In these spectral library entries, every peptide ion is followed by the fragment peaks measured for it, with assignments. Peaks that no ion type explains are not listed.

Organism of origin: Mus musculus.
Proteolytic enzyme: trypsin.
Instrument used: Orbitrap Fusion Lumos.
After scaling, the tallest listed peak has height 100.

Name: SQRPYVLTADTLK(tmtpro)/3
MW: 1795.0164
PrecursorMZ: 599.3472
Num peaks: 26
145.10 5 internal TA-CO
173.09 5 internal TA
187.14 9 internal LT-CO
197.13 5 internal LT-H2O
215.14 6 internal LT
217.08 8 internal DT
288.12 8 internal TAD
305.21 11 cleaved tag
372.20 9 b3
451.32 100 y1
564.40 32 y2
632.31 12 b5
665.45 11 y3
703.39 15 a6
731.38 36 b6
762.47 6 y4-H2O
780.48 10 y4
816.47 11 a7
844.47 22 b7
851.51 4 y5
927.50 10 b8-H2O
945.52 13 b8
988.55 5 a9
1016.55 5 b9
1131.58 11 b10
1214.61 5 b11-H2O
Estimated confidence: confident, 99%

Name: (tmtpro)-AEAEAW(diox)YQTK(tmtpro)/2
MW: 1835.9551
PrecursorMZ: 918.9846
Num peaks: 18
136.08 21 Imm-Y
305.21 81 cleaved tag
348.26 34 a1
376.25 99 b1
451.32 94 y1
505.29 98 b2
552.37 100 y2
576.33 39 b3
677.38 19 a4
680.43 41 y3
705.37 84 b4
776.41 56 b5
843.49 35 y4
966.49 22 a6
994.48 60 b6
1044.53 25 y5-NH3
1157.54 23 b7
1285.60 25 b8
Estimated confidence: probable, 90%

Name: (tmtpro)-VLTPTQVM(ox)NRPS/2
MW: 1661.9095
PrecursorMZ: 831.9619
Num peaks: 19
203.10 16 y2
305.21 39 cleaved tag
376.29 47 a1
404.28 100 b1
473.25 14 y4
514.25 8 y9-H2O^2
517.37 62 b2
556.29 8 y5-CH4SO
618.41 74 b3
816.51 8 b5
944.57 17 b6
981.51 72 y9-CH4SO
1015.65 19 a7
1043.64 13 b7
1045.51 26 y9
1082.56 32 y10-CH4SO
1195.64 73 y11-CH4SO
1259.64 18 y11
1396.82 23 b10-CH4SO
Estimated confidence: confident, 99%

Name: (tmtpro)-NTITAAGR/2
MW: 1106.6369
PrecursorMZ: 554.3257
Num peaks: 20
112.09 16 Imm-R-NH3
158.09 39 y1-NH3
175.12 100 y1
215.11 36 y2-NH3
232.14 16 y2
286.15 43 y3-NH3
303.18 17 y3
305.21 19 cleaved tag
357.19 14 y4-NH3
374.21 23 y4
475.26 31 y5
520.30 73 b2
588.34 29 y6
605.39 12 a3
633.39 70 b3
689.39 42 y7
716.42 90 b4-H2O
734.43 86 b4
787.46 49 b5-H2O
805.47 61 b5
Estimated confidence: confident, 99%